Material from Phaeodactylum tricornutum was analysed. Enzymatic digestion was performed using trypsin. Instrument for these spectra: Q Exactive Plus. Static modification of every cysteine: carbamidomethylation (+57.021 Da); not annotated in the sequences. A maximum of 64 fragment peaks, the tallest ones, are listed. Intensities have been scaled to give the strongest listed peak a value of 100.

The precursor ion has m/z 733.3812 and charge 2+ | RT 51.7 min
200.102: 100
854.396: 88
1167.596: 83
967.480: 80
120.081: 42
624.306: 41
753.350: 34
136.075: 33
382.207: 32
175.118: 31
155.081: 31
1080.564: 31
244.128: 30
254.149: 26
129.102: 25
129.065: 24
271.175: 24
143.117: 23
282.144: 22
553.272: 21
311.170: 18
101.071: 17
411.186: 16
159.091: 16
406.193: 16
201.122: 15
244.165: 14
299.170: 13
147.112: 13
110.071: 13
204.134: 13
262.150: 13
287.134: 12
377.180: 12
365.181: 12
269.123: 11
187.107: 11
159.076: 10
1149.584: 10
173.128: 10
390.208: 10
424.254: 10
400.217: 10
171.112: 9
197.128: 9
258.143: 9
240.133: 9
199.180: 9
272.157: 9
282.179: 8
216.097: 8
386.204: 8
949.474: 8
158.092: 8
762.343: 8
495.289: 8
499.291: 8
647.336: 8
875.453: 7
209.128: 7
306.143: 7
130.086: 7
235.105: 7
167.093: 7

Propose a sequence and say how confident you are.
GAAVSLLTEAYQSR
ID confidence: 0.90

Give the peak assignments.
175.12 (y1), 262.15 (y2), 390.21 (y3), 553.27 (y4), 624.31 (y5), 753.35 (y6), 854.40 (y7), 967.48 (y8), 1080.56 (y9), 1167.60 (y10), 129.07 (b2), 200.10 (b3), 299.17 (b4), 386.20 (b5), 158.09 (y1-NH3), 949.47 (y8-H2O), 1149.58 (y10-H2O), 101.07 (a2), 271.18 (a4), 143.12 (int. AV-CO), 171.11 (int. AV), 173.13 (int. SL-CO), 187.11 (int. VS), 201.12 (int. SL), 216.10 (int. QS), 235.11 (int. AY), 240.13 (int. AVS-H2O), 258.14 (int. AVS), 136.08 (Y immonium)

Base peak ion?
m/z 200.102 is b3: the first 3 residues (GAA), charge 1+.

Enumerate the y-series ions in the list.
y1, y2, y3, y4, y5, y6, y7, y8, y9 and y10.

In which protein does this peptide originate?
Mg-protoporphyrin IX chelatase (PHATRDRAFT_50740, B7FTA2), residues 613 to 626.

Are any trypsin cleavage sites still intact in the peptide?
Zero.